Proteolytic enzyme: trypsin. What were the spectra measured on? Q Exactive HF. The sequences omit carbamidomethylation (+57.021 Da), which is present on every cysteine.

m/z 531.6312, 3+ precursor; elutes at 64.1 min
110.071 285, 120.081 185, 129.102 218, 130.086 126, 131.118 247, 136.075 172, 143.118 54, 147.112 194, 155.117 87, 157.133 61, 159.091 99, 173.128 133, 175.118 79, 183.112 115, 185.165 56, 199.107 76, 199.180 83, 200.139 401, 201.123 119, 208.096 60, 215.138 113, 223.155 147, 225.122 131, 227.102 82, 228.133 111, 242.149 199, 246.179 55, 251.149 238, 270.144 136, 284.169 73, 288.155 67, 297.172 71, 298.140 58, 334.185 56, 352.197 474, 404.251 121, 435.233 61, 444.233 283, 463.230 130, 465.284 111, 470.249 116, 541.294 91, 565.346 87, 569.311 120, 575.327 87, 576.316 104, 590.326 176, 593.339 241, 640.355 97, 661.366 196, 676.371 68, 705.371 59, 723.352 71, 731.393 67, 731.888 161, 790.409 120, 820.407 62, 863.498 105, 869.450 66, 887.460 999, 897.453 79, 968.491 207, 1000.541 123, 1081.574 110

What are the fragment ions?
887.460,y_8
352.197,internal TLH
110.071,Imm-H
444.233,y_8^2
593.339,b_5
251.149,internal LH
129.102,y_1-18
242.149,b_2
661.366,y_6
147.112,y_1
590.326,y_5
731.888,y_13-17^2
223.155,internal LH-28
173.128,internal TV-28
225.122,b_2-17
130.086,y_1-17
1000.541,y_9
404.251,y_4
569.311,y_10^2
790.409,y_7
201.123,internal TV
183.112,internal TV-18
215.138,internal TL
465.284,internal TLHI
576.316,b_5-17
159.091,Imm-W
575.327,b_5-18
565.346,a_5
227.102,internal PE
199.107,internal PE-28
297.172,b_5^2
676.371,y_12^2
731.393,y_13-18^2
869.450,y_8-18
435.233,y_8-18^2
298.140,internal PEA
334.185,internal TLH-18
246.179,y_2

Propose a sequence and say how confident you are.
LQTLHIPEAWGTVK 99%
Probable second peptide in the scan: NLTSVIAEQAVWHK/3 at m/z 532.62, with b_2 228.133, y_2 284.169, y_3 470.249, y_5 640.355, y_7 897.453, y_8 968.491, y_9 1081.574